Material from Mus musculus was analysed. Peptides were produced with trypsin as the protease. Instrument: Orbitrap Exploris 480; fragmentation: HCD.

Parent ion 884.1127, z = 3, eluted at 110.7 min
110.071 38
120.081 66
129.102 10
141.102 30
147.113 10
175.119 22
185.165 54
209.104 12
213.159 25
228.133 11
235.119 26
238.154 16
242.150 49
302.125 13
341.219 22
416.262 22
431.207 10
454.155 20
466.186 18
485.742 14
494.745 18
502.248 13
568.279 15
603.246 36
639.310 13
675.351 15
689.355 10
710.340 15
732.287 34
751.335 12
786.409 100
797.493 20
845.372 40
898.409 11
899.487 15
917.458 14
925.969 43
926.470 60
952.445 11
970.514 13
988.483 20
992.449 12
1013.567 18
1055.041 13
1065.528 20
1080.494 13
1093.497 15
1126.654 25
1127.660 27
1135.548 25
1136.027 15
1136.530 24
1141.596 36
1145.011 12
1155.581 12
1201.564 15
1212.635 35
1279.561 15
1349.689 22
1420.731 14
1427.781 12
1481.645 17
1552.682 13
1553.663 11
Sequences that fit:
* LVQSDGTVPFWAHAGNAIPSADQIR [secure]
Mods: none | Elemental formula: C118H180N34O36 | Monoisotopic mass: 2649.3299 Da | Error: -5.2 ppm | Matched intensity: 51% | Neutral mass: 2649.316 Da | Stretches of unproven order: L1-V2, S4-V8, P9-W11, G15-A17, S20-D22, Q23-I24
Matched peaks:
| m/z | ion |
|---|---|
| 786.409 | y7+ |
| 120.081 | F immonium |
| 926.470 | y17++ M+1 |
| 185.165 | a2+ |
| 242.150 | int(QI) |
| 925.969 | y17++ |
| 110.071 | H immonium |
| 1141.596 | y11+ |
| 1212.635 | y12+ |
| 213.159 | b2+ |
| 341.219 | b3+ |
| 175.119 | y1+ |
| 1349.689 | y13+ |
| 416.262 | y3+ |
| 899.487 | y8+ |
| 675.351 | y13++ |
| 710.340 | int(PFWAHA) |
| 917.458 | y17-NH3++ |
| 1420.731 | y14+ |
| 502.248 | int(PFWA) |
| 209.104 | int(AH) |
| 228.133 | int(VQ) |
| 431.207 | int(PFW) |
| 689.355 | y6+ |